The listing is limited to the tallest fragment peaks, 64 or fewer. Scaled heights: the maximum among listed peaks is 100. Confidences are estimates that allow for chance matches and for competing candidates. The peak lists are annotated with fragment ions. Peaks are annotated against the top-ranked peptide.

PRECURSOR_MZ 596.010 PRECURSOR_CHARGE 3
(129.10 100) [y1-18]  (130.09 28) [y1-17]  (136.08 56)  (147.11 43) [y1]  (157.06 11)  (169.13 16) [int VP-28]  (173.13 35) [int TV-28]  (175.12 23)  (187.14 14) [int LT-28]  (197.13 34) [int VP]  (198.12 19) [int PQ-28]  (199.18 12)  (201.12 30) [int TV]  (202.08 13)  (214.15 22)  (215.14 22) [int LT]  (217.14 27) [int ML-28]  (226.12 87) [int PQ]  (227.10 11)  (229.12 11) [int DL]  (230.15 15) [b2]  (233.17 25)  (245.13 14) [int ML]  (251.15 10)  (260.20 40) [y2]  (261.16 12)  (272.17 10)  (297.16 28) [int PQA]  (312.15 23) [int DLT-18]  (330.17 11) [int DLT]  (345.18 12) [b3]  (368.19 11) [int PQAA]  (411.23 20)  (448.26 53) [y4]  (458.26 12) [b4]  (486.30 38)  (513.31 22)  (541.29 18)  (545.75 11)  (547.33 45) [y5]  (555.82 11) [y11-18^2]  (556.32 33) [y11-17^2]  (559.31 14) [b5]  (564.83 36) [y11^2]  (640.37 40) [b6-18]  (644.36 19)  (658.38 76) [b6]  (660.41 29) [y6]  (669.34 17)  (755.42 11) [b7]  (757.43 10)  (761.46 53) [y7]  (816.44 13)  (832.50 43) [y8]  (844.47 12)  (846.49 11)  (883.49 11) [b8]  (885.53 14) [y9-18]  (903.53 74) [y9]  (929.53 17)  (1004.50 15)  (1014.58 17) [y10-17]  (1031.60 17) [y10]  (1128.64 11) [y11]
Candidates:
#1 TKDLTVPQAATLVGMLK (confidence 99%)
Mods: none
Chemical formula: C79H140N20O24S
Calculated monoisotopic mass: 1785.0070 Da
Share of listed intensity explained: 74%
Bonds covered: 14 of 16

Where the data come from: Species sampled: Maribacter sp. MAR_2009_72. Experimental condition: strain: MAR_2009_72 (DSM 29384); material: cells; medium: HaHa_100V with 0.3 g/L casamino acids; treatment: galactose; dose: 2 g/L; time: harvest at OD600 0.25. Proteins were subjected to digestion with trypsin. Note that the data were acquired on Q Exactive HF with HCD fragmentation.